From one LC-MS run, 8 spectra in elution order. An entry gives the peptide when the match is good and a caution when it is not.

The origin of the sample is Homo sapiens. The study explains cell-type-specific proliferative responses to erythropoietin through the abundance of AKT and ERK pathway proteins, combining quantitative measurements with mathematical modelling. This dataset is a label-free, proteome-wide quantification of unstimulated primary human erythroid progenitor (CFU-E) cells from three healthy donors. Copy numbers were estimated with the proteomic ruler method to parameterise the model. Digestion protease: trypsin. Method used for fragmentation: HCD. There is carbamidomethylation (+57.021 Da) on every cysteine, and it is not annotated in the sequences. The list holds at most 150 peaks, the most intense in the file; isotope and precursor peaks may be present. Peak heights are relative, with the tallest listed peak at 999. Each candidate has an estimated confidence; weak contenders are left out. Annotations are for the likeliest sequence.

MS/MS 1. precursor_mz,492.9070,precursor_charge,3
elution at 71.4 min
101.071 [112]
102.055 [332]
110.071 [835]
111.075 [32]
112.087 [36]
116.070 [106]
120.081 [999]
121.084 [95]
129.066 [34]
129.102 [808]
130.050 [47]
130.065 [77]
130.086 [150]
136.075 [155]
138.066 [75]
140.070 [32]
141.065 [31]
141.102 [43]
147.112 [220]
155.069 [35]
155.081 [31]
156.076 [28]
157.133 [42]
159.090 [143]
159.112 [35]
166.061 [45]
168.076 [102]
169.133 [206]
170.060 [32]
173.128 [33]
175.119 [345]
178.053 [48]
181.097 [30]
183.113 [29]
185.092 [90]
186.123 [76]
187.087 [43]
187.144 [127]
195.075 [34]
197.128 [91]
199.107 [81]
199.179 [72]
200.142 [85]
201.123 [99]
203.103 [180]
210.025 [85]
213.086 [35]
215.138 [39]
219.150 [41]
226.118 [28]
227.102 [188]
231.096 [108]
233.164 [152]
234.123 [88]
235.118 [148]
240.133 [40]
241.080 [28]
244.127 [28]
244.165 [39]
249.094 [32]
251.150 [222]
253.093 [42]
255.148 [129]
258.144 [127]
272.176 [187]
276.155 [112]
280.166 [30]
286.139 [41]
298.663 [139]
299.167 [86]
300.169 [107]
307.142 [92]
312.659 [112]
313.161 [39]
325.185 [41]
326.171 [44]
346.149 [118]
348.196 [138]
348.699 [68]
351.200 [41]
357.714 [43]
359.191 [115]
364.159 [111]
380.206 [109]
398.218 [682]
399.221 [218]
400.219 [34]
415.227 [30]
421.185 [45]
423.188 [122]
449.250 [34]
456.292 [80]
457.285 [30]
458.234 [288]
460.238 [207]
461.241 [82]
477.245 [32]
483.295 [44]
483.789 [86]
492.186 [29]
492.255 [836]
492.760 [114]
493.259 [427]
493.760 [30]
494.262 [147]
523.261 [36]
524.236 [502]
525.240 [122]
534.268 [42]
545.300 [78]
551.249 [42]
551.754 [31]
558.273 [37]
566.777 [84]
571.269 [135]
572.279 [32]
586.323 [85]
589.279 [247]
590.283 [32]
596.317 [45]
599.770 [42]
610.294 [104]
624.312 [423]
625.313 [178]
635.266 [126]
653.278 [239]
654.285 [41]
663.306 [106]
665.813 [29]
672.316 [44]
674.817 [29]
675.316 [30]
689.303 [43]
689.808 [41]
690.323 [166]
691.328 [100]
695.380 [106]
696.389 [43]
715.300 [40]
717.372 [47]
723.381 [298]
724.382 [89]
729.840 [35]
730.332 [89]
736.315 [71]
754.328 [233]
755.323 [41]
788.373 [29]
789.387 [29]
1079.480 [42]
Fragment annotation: 147.112: y1 +K, 276.155: y2 +E, 423.188: y3 +M(+15.99), 524.236: y4 +T, 653.278: y5 +E, 754.328: y6 +T, 1079.480: y9 +PEV, 398.218: b3 +FLH, 624.312: b5 +PE, 312.659: b5 2+, 723.381: b6 +V, 129.102: y1-H2O, 130.086: y1-NH3, 258.144: y2-H2O, 130.065: y2-NH3 2+, 359.191: y3-CH4SO, 460.238: y4-CH4SO, 589.279: y5-CH4SO, 635.266: y5-H2O, 690.323: y6-CH4SO, 736.315: y6-H2O, 599.770: y10-H2O 2+, 380.206: b3-H2O, 233.164: a2, 596.317: a5, 695.380: a6, 326.171: internal-PEV, 346.149: internal-HPE-H2O, 364.159: internal-HPE, 477.245: internal-LHPE, 102.055: imm(E), 110.071: imm(H), 120.081: imm(F), 111.075: imm(H) M+1, 121.084: imm(F) M+1, 313.161: b5 2+ M+1, 399.221: b3 M+1, 461.241: y4-CH4SO M+1, 525.240: y4 M+1, 590.283: y5-CH4SO M+1, 625.313: b5 M+1, 654.285: y5 M+1, 691.328: y6-CH4SO M+1, 696.389: a6 M+1, 724.382: b6 M+1
What it could be:
- FLHPEVTETM(+15.99)EK | confident
Precursor mass error: +1.7 ppm; Matched intensity: 51%; Residues the ladder does not order: F1-H3, P4-E5

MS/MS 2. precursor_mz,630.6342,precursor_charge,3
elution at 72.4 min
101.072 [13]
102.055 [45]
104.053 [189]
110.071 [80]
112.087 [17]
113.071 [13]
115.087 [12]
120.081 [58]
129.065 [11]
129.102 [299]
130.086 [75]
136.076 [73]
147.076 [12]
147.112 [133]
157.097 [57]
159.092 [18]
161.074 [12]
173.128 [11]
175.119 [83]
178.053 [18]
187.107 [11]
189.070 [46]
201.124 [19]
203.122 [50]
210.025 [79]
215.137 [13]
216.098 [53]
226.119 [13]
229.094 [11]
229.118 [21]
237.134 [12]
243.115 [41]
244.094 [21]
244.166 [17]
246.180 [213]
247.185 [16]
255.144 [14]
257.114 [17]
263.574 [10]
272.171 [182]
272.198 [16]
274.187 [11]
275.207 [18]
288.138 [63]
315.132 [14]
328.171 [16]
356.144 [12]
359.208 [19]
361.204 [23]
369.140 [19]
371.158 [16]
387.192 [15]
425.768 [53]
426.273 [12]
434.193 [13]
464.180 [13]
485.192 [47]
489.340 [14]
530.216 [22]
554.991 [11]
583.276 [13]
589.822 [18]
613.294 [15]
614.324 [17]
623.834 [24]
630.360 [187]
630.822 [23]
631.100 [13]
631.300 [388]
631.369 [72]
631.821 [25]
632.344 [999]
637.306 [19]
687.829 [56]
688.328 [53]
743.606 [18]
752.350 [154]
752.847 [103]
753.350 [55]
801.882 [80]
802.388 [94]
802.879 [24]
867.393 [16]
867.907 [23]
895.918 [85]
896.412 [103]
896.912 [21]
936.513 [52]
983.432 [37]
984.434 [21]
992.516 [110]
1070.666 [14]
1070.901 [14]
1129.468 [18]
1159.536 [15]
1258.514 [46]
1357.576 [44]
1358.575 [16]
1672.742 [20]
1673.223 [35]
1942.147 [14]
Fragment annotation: 147.112: y1 +K, 246.180: y2 +V, 361.204: y3 +D, 637.306: y11 2+, 687.829: y12 2+ +T, 752.350: y13 2+ +E, 801.882: y14 2+ +V, 867.393: y15 2+ +M, 895.918: y16 2+ +G, 157.097: b2 +VG, 288.138: b3 +M, 130.086: y1-NH3, 328.171: y6-NH3 2+, 129.102: a2, 101.072: imm(Q), 102.055: imm(E), 104.053: imm(M), 112.087: imm(R-NH3), 247.185: y2 M+1, 688.328: y12 2+ M+1, 752.847: y13 2+ M+1, 753.350: y13 2+ M+2, 802.388: y14 2+ M+1, 896.412: y16 2+ M+1, 896.912: y16 2+ M+2
What it could be:
- VGMVETN(+0.98)SQDRPVDDVK | possible
- VGMVETNSQ(+0.98)DRPVDDVK | possible
Same sequence; the site is what is uncertain.

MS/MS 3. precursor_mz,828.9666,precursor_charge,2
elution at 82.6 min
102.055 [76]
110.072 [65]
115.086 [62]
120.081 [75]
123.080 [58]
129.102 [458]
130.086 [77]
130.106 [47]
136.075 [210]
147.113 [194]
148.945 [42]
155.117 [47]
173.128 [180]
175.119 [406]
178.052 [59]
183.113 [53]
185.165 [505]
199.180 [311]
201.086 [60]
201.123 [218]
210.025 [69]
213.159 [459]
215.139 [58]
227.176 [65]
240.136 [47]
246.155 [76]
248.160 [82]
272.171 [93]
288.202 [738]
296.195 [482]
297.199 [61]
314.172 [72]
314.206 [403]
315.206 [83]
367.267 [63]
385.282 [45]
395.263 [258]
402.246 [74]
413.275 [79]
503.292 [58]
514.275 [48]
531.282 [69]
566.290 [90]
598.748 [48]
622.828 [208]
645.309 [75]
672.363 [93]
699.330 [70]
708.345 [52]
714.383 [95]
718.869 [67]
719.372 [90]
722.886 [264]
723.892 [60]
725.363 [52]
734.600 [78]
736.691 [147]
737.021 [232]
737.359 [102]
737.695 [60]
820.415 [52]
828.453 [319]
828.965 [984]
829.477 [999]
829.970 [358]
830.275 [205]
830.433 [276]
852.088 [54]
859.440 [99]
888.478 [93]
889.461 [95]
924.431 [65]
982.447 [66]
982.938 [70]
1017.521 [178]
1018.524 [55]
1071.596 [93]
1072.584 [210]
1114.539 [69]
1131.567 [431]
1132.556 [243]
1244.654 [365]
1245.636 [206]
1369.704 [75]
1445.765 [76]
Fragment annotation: 175.119: y1 +R, 288.202: y2 +L, 402.246: y3 +N, 531.282: y4 +E, 888.478: y7 +TQK, 1017.521: y8 +Q(+0.98), 1131.567: y9 +N, 566.290: y9 2+, 1244.654: y10 +I, 622.828: y10 2+, 672.363: y11 2+ +V, 722.886: y12 2+ +T, 213.159: b2 +VL, 314.206: b3 +T, 413.275: b4 +V, 1369.704: b12, 1114.539: y9-NH3, 714.383: y12-NH3 2+, 296.195: b3-H2O, 395.263: b4-H2O, 185.165: a2, 385.282: a4, 828.965: precursor 2+, 173.128: internal-TV-CO, 183.113: internal-TV-H2O, 201.123: internal-TV, 215.139: internal-LT, 102.055: imm(E), 297.199: b3-H2O M+1, 315.206: b3 M+1, 1018.524: y8 M+1
What it could be:
- VLTVINQ(+0.98)TQKENLR | possible
- VLTVINQTQ(+0.98)KENLR | possible
Same sequence; the site is what is uncertain.

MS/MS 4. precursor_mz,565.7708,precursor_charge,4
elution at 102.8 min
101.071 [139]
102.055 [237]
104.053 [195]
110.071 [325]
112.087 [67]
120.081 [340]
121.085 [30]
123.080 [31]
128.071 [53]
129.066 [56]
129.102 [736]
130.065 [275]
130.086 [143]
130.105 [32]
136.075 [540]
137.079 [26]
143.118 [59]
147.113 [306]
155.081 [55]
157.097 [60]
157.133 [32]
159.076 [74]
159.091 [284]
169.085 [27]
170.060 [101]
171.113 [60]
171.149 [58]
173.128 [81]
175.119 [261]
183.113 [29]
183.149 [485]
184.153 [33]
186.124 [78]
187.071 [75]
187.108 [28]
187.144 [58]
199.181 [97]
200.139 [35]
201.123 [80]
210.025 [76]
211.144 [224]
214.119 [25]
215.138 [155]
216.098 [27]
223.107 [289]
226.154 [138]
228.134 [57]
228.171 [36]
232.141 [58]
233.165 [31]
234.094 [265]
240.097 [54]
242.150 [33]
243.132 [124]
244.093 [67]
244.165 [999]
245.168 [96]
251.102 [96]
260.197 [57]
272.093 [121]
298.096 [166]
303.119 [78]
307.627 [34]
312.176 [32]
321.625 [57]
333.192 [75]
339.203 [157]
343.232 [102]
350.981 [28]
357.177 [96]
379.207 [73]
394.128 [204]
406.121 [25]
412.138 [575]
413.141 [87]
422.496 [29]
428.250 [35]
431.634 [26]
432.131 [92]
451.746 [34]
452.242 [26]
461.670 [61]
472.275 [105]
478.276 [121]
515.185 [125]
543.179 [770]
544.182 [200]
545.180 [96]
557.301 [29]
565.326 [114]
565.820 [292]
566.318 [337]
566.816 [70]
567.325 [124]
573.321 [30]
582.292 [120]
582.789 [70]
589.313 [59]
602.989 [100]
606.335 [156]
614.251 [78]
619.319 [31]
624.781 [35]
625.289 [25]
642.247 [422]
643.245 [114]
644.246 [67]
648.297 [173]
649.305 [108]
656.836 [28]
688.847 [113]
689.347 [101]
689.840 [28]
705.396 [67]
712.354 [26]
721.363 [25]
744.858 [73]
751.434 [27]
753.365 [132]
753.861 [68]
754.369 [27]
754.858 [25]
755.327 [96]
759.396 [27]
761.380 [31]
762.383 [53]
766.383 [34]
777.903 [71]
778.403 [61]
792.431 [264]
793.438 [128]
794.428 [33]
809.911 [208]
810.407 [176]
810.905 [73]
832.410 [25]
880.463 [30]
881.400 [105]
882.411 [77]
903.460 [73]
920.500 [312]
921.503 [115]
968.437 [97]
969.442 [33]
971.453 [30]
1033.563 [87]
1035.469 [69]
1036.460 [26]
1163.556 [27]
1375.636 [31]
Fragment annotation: 147.113: y1 +K, 244.165: y2 +P, 343.232: y3 +V, 472.275: y4 +E, 573.321: y5 +T, 759.396: y6 +W, 1035.469: y8 +EM(+15.99), 582.292: y9 2+ +K, 688.847: y11 2+ +NV, 753.365: y12 2+ +E, 809.911: y13 2+ +L, 298.096: b2 +HC, 412.138: b3 +N, 543.179: b4 +M, 272.093: b4 2+, 642.247: b5 +V, 321.625: b5 2+, 755.327: b6 +L, 129.102: y1-H2O, 130.086: y1-NH3, 226.154: y2-H2O, 721.363: y12-CH4SO 2+, 744.858: y12-NH3 2+, 394.128: b3-H2O, 515.185: a4, 614.251: a5, 357.177: internal-LEN, 406.121: internal-CNM, 102.055: imm(E), 104.053: imm(M), 110.071: imm(H), 159.091: imm(W), 130.105: y1-H2O M+1, 245.168: y2 M+1, 413.141: b3 M+1, 544.182: b4 M+1, 545.180: b4 M+2, 582.789: y9 2+ M+1, 643.245: b5 M+1, 644.246: b5 M+2, 689.347: y11 2+ M+1, 753.861: y12 2+ M+1, 754.369: y12 2+ M+2, 810.407: y13 2+ M+1, 810.905: y13 2+ M+2
What it could be:
- HCNMVLENVKEM(+15.99)WTEVPK | confident
Precursor mass error: +2.4 ppm; Matched intensity: 46%; Residues the ladder does not order: H1-C2, N8-V9, E11-M12

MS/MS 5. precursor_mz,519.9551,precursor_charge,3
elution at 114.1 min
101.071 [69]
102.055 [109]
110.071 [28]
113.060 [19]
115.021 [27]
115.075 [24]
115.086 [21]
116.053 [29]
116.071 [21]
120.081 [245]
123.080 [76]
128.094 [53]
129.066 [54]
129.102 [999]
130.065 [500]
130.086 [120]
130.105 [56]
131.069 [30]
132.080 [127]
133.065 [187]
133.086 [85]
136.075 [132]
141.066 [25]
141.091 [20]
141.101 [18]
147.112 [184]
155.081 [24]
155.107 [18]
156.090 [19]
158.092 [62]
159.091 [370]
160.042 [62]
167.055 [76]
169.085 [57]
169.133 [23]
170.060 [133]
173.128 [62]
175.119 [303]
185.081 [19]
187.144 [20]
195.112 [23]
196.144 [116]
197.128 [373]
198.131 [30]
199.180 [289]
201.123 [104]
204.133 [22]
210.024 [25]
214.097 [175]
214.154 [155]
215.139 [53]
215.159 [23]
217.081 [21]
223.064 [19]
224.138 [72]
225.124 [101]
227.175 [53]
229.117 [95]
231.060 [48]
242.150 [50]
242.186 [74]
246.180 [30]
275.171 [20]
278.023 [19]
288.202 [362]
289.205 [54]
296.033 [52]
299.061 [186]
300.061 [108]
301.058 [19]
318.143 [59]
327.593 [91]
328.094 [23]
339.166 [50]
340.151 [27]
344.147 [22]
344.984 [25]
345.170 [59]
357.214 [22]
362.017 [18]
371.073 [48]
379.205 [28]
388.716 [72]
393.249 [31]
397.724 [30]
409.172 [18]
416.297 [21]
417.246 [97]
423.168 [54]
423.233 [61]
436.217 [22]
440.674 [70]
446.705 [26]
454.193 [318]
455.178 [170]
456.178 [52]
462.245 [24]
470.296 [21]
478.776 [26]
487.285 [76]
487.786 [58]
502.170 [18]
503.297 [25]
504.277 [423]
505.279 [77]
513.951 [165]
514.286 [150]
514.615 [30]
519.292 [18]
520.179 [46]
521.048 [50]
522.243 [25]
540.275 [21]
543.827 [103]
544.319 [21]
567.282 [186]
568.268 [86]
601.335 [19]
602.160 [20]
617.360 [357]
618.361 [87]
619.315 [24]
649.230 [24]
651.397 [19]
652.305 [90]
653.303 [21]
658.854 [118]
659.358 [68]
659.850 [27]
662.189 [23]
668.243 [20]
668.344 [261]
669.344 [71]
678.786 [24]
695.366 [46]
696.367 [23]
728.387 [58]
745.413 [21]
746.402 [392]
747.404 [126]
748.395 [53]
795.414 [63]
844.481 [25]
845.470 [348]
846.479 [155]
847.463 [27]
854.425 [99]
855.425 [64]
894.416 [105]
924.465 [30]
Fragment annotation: 175.119: y1 +R, 288.202: y2 +L, 417.246: y3 +Q(+0.98), 504.277: y4 +S, 617.360: y5 +L, 746.402: y6 +E, 845.470: y7 +V, 487.285: y8 2+ +K, 543.827: y9 2+ +L, 601.335: y10 2+ +D, 658.854: y11 2+ +D, 242.150: b2 +QL, 158.092: y1-NH3, 728.387: y6-H2O, 478.776: y8-NH3 2+, 224.138: b2-H2O, 225.124: b2-NH3, 339.166: b3-H2O, 340.151: b3-NH3, 454.193: b4-H2O, 455.178: b4-NH3, 567.282: b5-H2O, 695.366: b6-H2O, 397.724: b7-H2O 2+, 924.465: b8-NH3, 462.245: b8-H2O 2+, 101.071: a1, 214.154: a2, 513.951: precursor-H2O 3+, 344.147: internal-LDD, 357.214: internal-DLK, 470.296: internal-LKVE, 102.055: imm(E), 215.159: a2 M+1, 289.205: y2 M+1, 456.178: b4-NH3 M+1, 487.786: y8 2+ M+1, 505.279: y4 M+1, 514.286: precursor-H2O 3+ M+1, 618.361: y5 M+1, 659.358: y11 2+ M+1, 696.367: b6-H2O M+1, 747.404: y6 M+1, 846.479: y7 M+1
What it could be:
- QLDDLKVELSQ(+0.98)LR | confident
Precursor mass error: +1.6 ppm; Matched intensity: 40%; Residues the ladder does not order: Q1-L2

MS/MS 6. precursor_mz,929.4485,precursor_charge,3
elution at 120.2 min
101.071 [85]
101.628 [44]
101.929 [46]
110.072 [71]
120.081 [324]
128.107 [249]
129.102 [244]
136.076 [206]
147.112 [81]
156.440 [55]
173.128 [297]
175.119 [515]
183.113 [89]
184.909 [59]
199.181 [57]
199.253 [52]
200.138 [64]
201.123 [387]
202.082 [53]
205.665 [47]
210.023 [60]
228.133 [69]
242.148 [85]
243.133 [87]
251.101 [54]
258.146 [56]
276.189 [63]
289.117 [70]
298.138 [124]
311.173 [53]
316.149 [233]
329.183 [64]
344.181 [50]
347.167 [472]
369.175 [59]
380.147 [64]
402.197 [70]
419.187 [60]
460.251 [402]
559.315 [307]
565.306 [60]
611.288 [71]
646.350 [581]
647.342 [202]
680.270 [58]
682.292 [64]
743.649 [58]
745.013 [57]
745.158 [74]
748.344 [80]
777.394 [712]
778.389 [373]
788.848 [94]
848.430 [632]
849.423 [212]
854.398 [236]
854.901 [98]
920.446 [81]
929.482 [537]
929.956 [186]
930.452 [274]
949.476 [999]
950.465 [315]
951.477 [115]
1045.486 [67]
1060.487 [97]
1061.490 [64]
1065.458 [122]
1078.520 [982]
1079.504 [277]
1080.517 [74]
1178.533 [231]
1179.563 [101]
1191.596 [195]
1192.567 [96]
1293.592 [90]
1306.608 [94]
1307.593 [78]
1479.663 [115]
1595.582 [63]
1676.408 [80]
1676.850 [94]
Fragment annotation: 175.119: y1 +R, 347.167: y3 +GD, 460.251: y4 +I, 559.315: y5 +V, 646.350: y6 +S, 777.394: y7 +M, 848.430: y8 +A, 949.476: y9 +T, 1078.520: y10 +E, 1191.596: y11 +L, 201.123: b2 +VT, 316.149: b3 +D, 1065.458: b9, 1306.608: b11 +IQ, 854.398: b15 2+, 183.113: b2-H2O, 298.138: b3-H2O, 788.848: b14-H2O 2+, 173.128: a2, 200.138: internal-NL-CO, 202.082: internal-SN, 228.133: internal-NL, 242.148: internal-IQ, 243.133: internal-EI, 258.146: internal-EK, 289.117: internal-SSN, 311.173: internal-IQS-H2O, 329.183: internal-IQS, 344.181: internal-LET, 380.147: internal-TDY, 402.197: internal-SSNL, 101.071: imm(Q), 136.076: imm(Y), 854.901: b15 2+ M+1
What it could be:
- VTDYAEEKEIQSSNLETAMSVIGDR at M+1 | probable
Matched intensity: 59%; Residues the ladder does not order: V1-T2, Y4-E9, I10-Q11, S12-N14, G23-D24

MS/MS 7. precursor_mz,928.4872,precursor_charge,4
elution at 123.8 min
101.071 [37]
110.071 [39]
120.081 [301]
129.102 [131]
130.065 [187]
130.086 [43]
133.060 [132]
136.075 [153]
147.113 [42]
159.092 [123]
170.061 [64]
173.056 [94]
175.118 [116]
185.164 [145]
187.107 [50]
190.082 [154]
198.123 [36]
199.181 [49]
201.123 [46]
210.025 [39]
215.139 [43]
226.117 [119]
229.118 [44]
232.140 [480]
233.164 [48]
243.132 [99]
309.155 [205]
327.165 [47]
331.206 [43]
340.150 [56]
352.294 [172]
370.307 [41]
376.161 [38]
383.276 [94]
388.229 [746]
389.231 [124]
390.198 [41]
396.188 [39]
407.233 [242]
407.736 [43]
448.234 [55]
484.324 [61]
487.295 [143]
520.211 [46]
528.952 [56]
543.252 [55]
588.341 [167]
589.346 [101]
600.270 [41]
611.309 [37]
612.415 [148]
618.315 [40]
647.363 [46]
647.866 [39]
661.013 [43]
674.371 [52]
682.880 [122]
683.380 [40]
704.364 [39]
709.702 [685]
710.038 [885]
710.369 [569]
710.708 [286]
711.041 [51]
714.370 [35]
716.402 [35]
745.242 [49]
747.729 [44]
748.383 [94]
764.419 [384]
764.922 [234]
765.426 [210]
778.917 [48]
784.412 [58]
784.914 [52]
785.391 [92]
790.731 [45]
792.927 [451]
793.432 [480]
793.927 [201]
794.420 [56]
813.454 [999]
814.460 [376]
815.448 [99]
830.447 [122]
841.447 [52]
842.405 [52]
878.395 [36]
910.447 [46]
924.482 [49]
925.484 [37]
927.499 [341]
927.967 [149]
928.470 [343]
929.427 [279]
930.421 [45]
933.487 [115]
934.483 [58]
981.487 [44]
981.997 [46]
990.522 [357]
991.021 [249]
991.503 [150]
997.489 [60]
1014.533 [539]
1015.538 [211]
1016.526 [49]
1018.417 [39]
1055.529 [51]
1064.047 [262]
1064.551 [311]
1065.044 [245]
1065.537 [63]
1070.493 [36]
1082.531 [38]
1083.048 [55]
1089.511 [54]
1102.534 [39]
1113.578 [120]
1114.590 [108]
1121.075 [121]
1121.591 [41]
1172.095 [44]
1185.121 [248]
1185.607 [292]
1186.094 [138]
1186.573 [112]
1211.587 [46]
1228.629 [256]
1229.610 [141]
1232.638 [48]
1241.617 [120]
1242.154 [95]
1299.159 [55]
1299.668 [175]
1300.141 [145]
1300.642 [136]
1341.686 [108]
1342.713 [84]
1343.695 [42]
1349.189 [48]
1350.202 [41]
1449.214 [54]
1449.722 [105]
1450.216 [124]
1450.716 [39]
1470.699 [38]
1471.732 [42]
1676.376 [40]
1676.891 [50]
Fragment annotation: 175.118: y1 +R, 232.140: y2 +G, 331.206: y3 +V, 388.229: y4 +G, 487.295: y5 +V, 588.341: y6 +T, 716.402: y7 +Q, 813.454: y8 +P, 407.233: y8 2+, 1014.533: y10 +SN, 1113.578: y11 +V, 1228.629: y12 +D, 1341.686: y13 +I, 1064.047: y20 2+, 383.276: b3 +RLI, 484.324: b4 +T, 612.415: b5 +K, 647.363: b11 2+, 682.880: b12 2+ +A, 764.419: b13 2+ +Y, 792.927: b14 2+ +G, 528.952: b14 3+, 841.447: b15 2+ +P, 933.487: b17 2+ +PS, 661.013: b18 3+ +N(+0.98), 1121.075: b20 2+ +FL, 747.729: b20 3+, 1185.607: b21 2+ +E, 790.731: b21 3+, 1242.154: b22 2+ +I, 1299.668: b23 2+ +D, 1349.189: b24 2+ +V, 1449.722: b26 2+ +SN, 997.489: y10-NH3, 1211.587: y12-NH3, 674.371: b12-NH3 2+, 784.412: b14-NH3 2+, 924.482: b17-H2O 2+, 1055.529: b19-H2O 2+, 187.107: internal-VS, 198.123: internal-PQ-CO, 201.123: internal-TV, 215.139: internal-IT, 226.117: internal-PQ, 229.118: internal-ID, 243.132: internal-LE, 309.155: internal-PQT-H2O, 327.165: internal-PQT, 390.198: internal-FLE, 101.071: imm(Q), 120.081: imm(F), 136.075: imm(Y), 389.231: y4 M+1, 407.736: y8 2+ M+1, 589.346: y6 M+1, 647.866: b11 2+ M+1, 683.380: b12 2+ M+1, 764.922: b13 2+ M+1, 765.426: b13 2+ M+2, 784.914: b14-NH3 2+ M+1, 793.432: b14 2+ M+1, 793.927: b14 2+ M+2, 814.460: y8 M+1, 1015.538: y10 M+1, 1064.551: y20 2+ M+1, 1065.044: y20 2+ M+2, 1065.537: y20 2+ M+3, 1114.590: y11 M+1, 1450.216: b26 2+ M+1, 1450.716: b26 2+ M+2
What it could be:
- RLITKPQNLNDAYGPPSN(+0.98)FLEIDVSNPQTVGVGR | possible
- RLITKPQNLNDAYGPPSNFLEIDVSNPQTVGVGR at M+1 | possible
Deamidation and a 13C precursor both add about 1 Da.

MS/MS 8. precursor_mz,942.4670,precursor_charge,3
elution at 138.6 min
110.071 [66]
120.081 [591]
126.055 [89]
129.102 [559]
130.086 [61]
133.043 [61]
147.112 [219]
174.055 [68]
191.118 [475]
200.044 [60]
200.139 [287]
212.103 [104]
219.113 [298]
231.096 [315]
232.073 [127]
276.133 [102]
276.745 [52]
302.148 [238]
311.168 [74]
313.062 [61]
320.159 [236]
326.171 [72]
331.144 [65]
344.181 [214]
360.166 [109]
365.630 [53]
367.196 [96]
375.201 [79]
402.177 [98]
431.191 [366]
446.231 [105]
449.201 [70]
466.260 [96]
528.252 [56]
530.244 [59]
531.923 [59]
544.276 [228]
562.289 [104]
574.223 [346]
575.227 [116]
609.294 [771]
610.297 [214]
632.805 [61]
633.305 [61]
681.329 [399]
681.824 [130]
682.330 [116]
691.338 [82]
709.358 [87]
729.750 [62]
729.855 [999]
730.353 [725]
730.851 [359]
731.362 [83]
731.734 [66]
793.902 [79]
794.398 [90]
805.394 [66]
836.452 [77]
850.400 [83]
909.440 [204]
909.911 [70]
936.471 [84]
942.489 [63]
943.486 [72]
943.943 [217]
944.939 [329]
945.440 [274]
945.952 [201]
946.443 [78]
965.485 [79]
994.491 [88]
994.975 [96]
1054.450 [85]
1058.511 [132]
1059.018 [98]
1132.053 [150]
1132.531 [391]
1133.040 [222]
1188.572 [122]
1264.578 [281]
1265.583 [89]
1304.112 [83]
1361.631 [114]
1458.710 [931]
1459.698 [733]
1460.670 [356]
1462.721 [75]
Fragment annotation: 446.231: y4, 609.294: y5 +Y, 1054.450: y9, 1264.578: y11 +PL, 632.805: y11 2+, 1361.631: y12 +P, 681.329: y12 2+, 1458.710: y13 +P, 729.855: y13 2+, 793.902: y14 2+ +K, 909.440: y16 2+ +CA, 944.939: y17 2+ +A, 994.491: y18 2+ +V, 1058.511: y19 2+ +Q, 1132.053: y20 2+ +F, 1188.572: y21 2+ +L, 219.113: b2 +AF, 320.159: b3 +T, 449.201: b4 +E, 562.289: b5 +L, 709.358: b6 +F, 936.471: b8 +QV, 302.148: b3-H2O, 431.191: b4-H2O, 544.276: b5-H2O, 691.338: b6-H2O, 191.118: a2, 200.139: internal-AK, 231.096: internal-TE, 232.073: internal-AC, 276.133: internal-FQ, 326.171: internal-TEL-H2O, 331.144: internal-VAC, 344.181: internal-TEL, 360.166: internal-CAK, 375.201: internal-FQV, 402.177: internal-VACA, 120.081: imm(F), 133.043: imm(C(cam)), 610.297: y5 M+1, 633.305: y11 2+ M+1, 730.353: y13 2+ M+1, 730.851: y13 2+ M+2, 794.398: y14 2+ M+1, 945.440: y17 2+ M+1, 1059.018: y19 2+ M+1, 1265.583: y11 M+1
What it could be:
- AFTELFQVACAKPPPLGLCDYPSSR at M+1 | probable
Matched intensity: 66%; Residues the ladder does not order: A1-F2, C10-A11, P15-L16, G17-D20, P22-R25